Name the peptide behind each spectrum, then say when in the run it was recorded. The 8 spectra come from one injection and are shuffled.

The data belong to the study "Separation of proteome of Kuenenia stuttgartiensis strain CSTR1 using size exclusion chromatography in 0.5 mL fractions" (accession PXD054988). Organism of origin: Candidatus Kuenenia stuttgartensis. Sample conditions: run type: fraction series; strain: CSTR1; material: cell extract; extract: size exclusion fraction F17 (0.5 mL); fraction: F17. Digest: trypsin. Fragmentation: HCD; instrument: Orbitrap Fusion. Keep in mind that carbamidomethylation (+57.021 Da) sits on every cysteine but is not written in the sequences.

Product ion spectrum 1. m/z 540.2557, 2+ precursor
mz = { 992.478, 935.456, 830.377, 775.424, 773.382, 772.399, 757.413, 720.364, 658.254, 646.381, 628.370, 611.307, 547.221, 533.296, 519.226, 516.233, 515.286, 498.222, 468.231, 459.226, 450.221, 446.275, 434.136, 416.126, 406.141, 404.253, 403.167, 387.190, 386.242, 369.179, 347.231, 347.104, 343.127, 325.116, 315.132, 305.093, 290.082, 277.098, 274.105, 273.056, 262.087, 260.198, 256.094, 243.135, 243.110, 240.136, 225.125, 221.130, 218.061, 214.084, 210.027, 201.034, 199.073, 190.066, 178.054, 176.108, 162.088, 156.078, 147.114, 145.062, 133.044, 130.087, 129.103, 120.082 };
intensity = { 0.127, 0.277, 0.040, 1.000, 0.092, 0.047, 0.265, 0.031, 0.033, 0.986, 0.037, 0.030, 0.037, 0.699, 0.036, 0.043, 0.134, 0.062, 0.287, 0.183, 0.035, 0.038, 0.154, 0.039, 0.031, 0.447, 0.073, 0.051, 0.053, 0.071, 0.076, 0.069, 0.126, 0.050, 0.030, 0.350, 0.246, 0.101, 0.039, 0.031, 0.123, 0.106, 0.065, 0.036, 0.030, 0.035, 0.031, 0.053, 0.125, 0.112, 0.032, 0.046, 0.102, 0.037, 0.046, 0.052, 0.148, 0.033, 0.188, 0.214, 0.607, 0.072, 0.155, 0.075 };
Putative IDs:
1. SGCEIEGSIK (confidence 99%)
Fragment assignments: 129.103 (y1-H2O) | 130.087 (y1-NH3) | 133.044 (imm C(cam)) | 145.062 (b2) | 147.114 (y1) | 190.066 (int. GC-CO) | 218.061 (int. GC) | 225.125 (int. EI-H2O) | 243.135 (int. EI) | 256.094 (int. EGS-H2O) | 260.198 (y2) | 262.087 (int. CE-CO) | 274.105 (int. EGS) | 277.098 (a3) | 290.082 (int. CE) | 305.093 (b3) | 347.104 (int. GCE) | 347.231 (y3) | 386.242 (y4-H2O) | 387.190 (int. IEGS) | 403.167 (int. CEI) | 404.253 (y4) | 406.141 (a4) | 416.126 (b4-H2O) | 434.136 (b4) | 459.226 (y8-H2O(2+)) | 468.231 (y8(2+)) | 515.286 (y5-H2O) | 519.226 (a5) | 533.296 (y5) | 547.221 (b5) | 628.370 (y6-H2O) | 646.381 (y6) | 658.254 (b6-H2O) | 757.413 (y7-H2O) | 775.424 (y7) | 935.456 (y8) | 992.478 (y9)
RT: 15.8 min

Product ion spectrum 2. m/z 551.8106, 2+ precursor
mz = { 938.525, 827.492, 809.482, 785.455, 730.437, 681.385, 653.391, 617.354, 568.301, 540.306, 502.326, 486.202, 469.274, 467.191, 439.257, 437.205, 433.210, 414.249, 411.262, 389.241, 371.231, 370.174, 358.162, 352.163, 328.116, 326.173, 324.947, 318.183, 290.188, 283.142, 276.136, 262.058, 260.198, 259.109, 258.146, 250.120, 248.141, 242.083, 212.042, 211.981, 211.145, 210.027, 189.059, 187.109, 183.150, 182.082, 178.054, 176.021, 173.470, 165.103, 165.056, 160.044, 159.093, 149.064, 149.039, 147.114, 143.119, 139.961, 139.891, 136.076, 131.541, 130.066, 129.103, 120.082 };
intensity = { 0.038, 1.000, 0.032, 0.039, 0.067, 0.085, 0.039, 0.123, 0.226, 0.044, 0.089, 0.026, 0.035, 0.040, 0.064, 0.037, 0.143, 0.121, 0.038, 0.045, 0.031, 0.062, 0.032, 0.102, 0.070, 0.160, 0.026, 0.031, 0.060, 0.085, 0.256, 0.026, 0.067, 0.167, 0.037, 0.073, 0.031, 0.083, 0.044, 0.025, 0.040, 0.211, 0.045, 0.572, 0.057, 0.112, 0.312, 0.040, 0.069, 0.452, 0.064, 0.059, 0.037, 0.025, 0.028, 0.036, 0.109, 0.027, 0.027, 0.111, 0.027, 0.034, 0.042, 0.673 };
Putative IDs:
1. FQPLDLELK (confidence 99%)
Fragment assignments: 120.082 (imm F) | 129.103 (y1-H2O) | 147.114 (y1) | 183.150 (int. PL-CO) | 211.145 (int. PL) | 248.141 (a2) | 259.109 (b2-NH3) | 260.198 (y2) | 276.136 (b2) | 326.173 (int. PLD) | 358.162 (int. DLE) | 371.231 (y3-H2O) | 389.241 (y3) | 414.249 (y7(2+)) | 439.257 (int. PLDL) | 469.274 (y8-H2O(2+)) | 502.326 (y4) | 568.301 (int. PLDLE) | 617.354 (y5) | 681.385 (int. PLDLEL) | 730.437 (y6) | 809.482 (y7-H2O) | 827.492 (y7) | 938.525 (y8-NH3)
RT: 27.3 min

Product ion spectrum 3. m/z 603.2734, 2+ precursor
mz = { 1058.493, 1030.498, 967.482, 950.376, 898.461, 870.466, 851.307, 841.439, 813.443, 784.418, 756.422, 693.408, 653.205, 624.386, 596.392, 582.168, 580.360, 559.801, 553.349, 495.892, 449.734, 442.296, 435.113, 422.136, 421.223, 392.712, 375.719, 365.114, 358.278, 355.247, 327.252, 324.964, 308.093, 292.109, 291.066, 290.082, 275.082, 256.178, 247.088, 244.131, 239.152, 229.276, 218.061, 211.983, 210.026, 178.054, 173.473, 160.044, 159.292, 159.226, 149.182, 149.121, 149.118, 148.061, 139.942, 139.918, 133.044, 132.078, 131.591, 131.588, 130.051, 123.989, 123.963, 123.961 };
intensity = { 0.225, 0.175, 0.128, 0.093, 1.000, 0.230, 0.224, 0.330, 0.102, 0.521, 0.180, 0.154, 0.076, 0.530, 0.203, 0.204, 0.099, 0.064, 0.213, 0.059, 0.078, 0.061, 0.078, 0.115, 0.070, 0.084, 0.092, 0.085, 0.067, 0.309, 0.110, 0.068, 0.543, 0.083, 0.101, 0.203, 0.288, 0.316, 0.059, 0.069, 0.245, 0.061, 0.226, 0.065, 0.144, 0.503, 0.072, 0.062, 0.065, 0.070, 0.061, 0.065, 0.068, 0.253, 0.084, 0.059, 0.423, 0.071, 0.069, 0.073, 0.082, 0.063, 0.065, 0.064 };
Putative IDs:
1. VRVPTACGGCE (confidence 99%)
Fragment assignments: 130.051 (y1-H2O) | 133.044 (imm C(cam)) | 148.061 (y1) | 218.061 (int. CG) | 239.152 (b2-NH3) | 256.178 (b2) | 275.082 (int. CGG) | 290.082 (y2-H2O) | 308.093 (y2) | 327.252 (a3) | 355.247 (b3) | 365.114 (y3) | 392.712 (b7(2+)) | 421.223 (b8(2+)) | 422.136 (y4) | 435.113 (int. CGGC) | 449.734 (b9(2+)) | 553.349 (b5) | 582.168 (y5) | 596.392 (a6) | 624.386 (b6) | 653.205 (y6) | 756.422 (a7) | 784.418 (b7) | 813.443 (a8) | 841.439 (b8) | 851.307 (y8) | 870.466 (a9) | 898.461 (b9) | 950.376 (y9) | 1030.498 (a10) | 1058.493 (b10)
RT: 16.1 min

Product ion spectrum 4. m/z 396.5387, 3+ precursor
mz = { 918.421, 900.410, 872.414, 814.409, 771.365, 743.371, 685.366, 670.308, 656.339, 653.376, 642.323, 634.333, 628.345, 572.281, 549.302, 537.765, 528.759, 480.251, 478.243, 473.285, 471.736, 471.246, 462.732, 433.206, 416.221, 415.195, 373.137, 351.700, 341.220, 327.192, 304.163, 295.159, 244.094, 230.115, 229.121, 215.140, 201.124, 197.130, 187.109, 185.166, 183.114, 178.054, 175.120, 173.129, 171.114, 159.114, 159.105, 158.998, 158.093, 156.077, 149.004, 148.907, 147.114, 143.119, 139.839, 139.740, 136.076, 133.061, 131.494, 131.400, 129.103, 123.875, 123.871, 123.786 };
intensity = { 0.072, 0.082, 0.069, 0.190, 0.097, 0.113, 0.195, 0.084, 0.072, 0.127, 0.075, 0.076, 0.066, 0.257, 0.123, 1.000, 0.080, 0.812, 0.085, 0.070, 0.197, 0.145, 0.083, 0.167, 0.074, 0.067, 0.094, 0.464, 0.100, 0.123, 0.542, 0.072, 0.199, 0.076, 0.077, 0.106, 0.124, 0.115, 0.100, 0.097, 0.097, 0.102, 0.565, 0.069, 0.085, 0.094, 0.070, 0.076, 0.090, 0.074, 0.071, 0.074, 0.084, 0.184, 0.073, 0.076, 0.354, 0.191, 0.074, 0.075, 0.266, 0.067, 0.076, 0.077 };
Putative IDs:
1. IDQEIREER (confidence 99%)
Fragment assignments: 158.093 (y1-NH3) | 175.120 (y1) | 201.124 (a2) | 229.121 (b2) | 244.094 (int. DQ) | 295.159 (y4(2+)) | 304.163 (y2) | 351.700 (y5(2+)) | 373.137 (int. DQE) | 415.195 (y3-H2O) | 416.221 (y6(2+)) | 433.206 (y3) | 471.246 (y7-H2O(2+)) | 471.736 (y7-NH3(2+)) | 480.251 (y7(2+)) | 528.759 (y8-H2O(2+)) | 537.765 (y8(2+)) | 572.281 (y4-NH3) | 685.366 (y5-NH3) | 814.409 (y6-NH3)
RT: 13.6 min

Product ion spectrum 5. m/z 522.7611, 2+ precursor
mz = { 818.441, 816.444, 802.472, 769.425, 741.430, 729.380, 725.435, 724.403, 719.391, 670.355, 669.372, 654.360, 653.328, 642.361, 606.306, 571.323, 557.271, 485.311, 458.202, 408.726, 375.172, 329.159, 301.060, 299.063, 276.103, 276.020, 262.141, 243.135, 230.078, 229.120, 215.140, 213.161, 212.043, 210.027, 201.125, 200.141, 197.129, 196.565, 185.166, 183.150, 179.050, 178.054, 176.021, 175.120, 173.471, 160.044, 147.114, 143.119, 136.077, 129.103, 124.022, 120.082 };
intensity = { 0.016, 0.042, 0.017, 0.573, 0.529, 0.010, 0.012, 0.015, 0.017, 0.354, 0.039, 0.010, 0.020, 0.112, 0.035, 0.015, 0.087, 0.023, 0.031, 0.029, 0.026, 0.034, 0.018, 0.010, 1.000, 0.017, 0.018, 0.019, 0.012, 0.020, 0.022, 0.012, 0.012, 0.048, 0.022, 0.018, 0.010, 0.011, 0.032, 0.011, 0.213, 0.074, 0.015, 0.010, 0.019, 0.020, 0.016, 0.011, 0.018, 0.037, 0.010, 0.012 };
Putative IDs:
1. RGDEVIVPC (confidence 99%)
Fragment assignments: 179.050 (y1) | 185.166 (int. VI-CO) | 197.129 (int. VP) | 201.125 (int. EV-CO) | 213.161 (int. VI) | 229.120 (int. EV) | 276.103 (y2) | 329.159 (b3) | 375.172 (y3) | 458.202 (b4) | 557.271 (b5) | 642.361 (a6) | 653.328 (b6-NH3) | 670.355 (b6) | 741.430 (a7) | 769.425 (b7)
RT: 19.2 min

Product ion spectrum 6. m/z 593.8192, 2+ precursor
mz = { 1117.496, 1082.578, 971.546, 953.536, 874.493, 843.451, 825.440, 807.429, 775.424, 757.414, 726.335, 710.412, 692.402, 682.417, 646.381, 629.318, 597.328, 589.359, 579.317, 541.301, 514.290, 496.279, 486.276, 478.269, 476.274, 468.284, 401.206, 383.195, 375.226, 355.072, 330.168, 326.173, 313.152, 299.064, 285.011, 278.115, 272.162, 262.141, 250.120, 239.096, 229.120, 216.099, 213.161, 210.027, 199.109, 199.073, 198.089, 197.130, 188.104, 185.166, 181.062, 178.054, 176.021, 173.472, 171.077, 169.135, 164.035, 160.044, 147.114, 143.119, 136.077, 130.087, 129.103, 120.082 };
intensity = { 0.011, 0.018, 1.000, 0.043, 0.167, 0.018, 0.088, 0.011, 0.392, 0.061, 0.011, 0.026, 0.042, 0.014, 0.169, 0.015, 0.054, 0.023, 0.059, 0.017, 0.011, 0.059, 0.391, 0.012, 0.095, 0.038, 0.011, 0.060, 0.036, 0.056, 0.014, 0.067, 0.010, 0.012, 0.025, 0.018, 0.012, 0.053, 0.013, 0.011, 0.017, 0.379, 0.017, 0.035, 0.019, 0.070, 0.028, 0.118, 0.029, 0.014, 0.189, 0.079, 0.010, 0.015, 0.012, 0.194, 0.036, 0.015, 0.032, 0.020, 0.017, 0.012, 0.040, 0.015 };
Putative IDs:
1. SQPVEGLTLDK (confidence 99%)
Fragment assignments: 129.103 (y1-H2O) | 130.087 (y1-NH3) | 147.114 (y1) | 169.135 (int. PV-CO) | 188.104 (a2) | 197.130 (int. PV) | 198.089 (b2-H2O) | 199.073 (b2-NH3) | 216.099 (b2) | 229.120 (int. VE) | 262.141 (y2) | 272.162 (int. GLT) | 313.152 (b3) | 326.173 (int. PVE) | 330.168 (int. TLD) | 375.226 (y3) | 383.195 (int. PVEG) | 401.206 (int. EGLT) | 476.274 (y4) | 486.276 (y9(2+)) | 496.279 (int. PVEGL) | 541.301 (y10-H2O(2+)) | 589.359 (y5) | 597.328 (int. PVEGLT) | 646.381 (y6) | 757.414 (y7-H2O) | 775.424 (y7) | 874.493 (y8) | 953.536 (y9-H2O) | 971.546 (y9) | 1082.578 (y10-NH3)
RT: 20.2 min

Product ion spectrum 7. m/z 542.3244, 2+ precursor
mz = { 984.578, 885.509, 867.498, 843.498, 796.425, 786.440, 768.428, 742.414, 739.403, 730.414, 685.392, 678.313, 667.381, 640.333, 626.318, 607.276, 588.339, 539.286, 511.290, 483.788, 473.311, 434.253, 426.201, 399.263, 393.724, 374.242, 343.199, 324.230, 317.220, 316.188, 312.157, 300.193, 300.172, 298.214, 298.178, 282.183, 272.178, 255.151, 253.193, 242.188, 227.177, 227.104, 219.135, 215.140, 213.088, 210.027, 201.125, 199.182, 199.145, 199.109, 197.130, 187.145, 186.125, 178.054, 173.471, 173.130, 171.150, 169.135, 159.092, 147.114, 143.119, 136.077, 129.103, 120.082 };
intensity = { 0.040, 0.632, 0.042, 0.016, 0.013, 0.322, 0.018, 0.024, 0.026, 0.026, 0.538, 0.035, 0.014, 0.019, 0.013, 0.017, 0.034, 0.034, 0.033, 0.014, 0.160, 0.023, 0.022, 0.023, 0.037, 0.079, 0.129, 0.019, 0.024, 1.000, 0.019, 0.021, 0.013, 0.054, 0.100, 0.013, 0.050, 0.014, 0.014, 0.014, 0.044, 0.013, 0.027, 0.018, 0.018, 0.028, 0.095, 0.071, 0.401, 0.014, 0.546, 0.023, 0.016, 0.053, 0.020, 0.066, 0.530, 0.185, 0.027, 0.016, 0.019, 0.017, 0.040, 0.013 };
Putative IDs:
1. VVVTPDVGGIK (confidence 99%)
Fragment assignments: 129.103 (y1-H2O) | 147.114 (y1) | 171.150 (a2) | 173.130 (int. VT-CO) | 199.109 (int. TP) | 199.145 (b2) | 201.125 (int. VT) | 213.088 (int. PD) | 242.188 (y2-H2O) | 298.178 (int. VTP) | 298.214 (b3) | 300.193 (y3-NH3) | 312.157 (int. PDV) | 317.220 (y3) | 343.199 (y7(2+)) | 374.242 (y4) | 393.724 (y8(2+)) | 399.263 (b4) | 426.201 (int. PDVGG) | 434.253 (y9-H2O(2+)) | 473.311 (y5) | 483.788 (y10-H2O(2+)) | 539.286 (int. PDVGGI) | 588.339 (y6) | 667.381 (y7-H2O) | 685.392 (y7) | 768.428 (y8-H2O) | 786.440 (y8) | 867.498 (y9-H2O) | 885.509 (y9) | 984.578 (y10)
RT: 20.7 min

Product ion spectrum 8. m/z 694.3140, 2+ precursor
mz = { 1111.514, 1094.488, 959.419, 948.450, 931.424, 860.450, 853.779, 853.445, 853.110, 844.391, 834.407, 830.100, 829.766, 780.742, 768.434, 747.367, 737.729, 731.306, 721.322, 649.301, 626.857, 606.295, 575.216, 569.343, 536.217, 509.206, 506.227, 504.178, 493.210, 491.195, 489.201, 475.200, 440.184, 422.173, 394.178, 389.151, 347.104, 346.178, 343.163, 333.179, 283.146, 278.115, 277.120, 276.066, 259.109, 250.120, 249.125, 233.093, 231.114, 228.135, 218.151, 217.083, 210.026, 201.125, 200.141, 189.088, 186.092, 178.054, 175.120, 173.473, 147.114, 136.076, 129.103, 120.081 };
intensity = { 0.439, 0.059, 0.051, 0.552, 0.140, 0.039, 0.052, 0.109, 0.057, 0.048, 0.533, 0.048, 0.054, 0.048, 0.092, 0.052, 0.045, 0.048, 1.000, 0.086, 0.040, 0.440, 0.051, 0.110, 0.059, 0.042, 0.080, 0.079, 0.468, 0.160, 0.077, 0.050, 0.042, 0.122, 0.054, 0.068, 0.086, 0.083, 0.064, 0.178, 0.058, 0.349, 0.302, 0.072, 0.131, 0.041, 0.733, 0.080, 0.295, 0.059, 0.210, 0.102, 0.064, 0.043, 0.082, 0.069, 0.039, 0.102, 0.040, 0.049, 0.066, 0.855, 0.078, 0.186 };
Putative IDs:
1. EFYNIDICDAK (confidence 99%)
Fragment assignments: 120.081 (imm F) | 129.103 (y1-H2O) | 136.076 (imm Y) | 147.114 (y1) | 200.141 (y2-H2O) | 201.125 (y2-NH3) | 218.151 (y2) | 228.135 (int. NI) | 249.125 (a2) | 250.120 (int. YN-CO) | 259.109 (b2-H2O) | 276.066 (int. CD) | 277.120 (b2) | 278.115 (int. YN) | 333.179 (y3) | 343.163 (int. NID) | 347.104 (int. CDA) | 389.151 (int. DIC) | 422.173 (b3-H2O) | 440.184 (b3) | 475.200 (y4-H2O) | 493.210 (y4) | 504.178 (int. DICD) | 506.227 (int. YNID) | 536.217 (b4-H2O) | 606.295 (y5) | 649.301 (b5-H2O) | 721.322 (y6) | 834.407 (y7) | 931.424 (y8-NH3) | 948.450 (y8) | 1094.488 (y9-NH3) | 1111.514 (y9)
RT: 25.2 min